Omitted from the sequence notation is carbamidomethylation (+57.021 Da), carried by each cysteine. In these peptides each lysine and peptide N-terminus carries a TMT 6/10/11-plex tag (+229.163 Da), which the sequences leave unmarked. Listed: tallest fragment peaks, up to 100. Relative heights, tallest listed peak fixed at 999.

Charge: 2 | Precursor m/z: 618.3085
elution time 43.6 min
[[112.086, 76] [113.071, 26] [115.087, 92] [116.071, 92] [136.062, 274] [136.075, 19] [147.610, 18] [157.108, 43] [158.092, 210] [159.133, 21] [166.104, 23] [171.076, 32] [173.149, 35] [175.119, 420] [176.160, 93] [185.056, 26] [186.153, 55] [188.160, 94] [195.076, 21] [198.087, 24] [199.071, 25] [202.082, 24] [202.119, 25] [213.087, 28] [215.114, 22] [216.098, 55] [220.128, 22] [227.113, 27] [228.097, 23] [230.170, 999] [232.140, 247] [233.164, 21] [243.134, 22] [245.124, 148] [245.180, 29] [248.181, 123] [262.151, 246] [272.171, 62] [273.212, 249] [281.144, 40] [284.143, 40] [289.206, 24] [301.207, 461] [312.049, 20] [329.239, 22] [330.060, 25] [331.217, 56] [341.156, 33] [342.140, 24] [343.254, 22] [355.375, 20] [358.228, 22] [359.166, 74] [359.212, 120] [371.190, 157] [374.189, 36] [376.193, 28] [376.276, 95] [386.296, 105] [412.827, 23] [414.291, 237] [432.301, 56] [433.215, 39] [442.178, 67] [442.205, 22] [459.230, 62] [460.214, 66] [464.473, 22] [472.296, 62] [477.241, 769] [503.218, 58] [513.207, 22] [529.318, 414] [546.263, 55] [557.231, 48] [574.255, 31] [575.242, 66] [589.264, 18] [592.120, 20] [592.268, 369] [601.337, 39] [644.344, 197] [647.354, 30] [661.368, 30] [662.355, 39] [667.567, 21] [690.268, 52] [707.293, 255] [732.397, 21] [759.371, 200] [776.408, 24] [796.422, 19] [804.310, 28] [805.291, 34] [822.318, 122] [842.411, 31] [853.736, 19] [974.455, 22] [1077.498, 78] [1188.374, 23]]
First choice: VEADN[Deamidated]NTSR
Confidence in the match: likely
Not ruled out: VEADN[Deamidated]TNSR - unlikely
Measured neutral mass: 1234.602 Da
What each peak is (top candidate): 230.170: whole tag, 477.241: y4, 175.119: y1, 529.318: b3, 592.268: y5, 707.293: y6, 262.151: y2, 158.092: y1-NH3, 759.371: b5, 644.344: b4, 245.124: y2-NH3, 112.086: Imm-R-NH3, 575.242: y5-NH3, 460.214: y4-NH3, 459.230: y4-H2O, 690.268: y6-NH3, 157.108: y1-H2O, 574.255: y5-H2O, 974.455: b7, 329.239: b1

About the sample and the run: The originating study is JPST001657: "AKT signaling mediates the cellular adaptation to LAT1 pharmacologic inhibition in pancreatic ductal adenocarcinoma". Sample from Homo sapiens. Experimental condition: strain: MIA PaCa-2; material: cells. Digested with trypsin. Spectra were acquired on Q Exactive.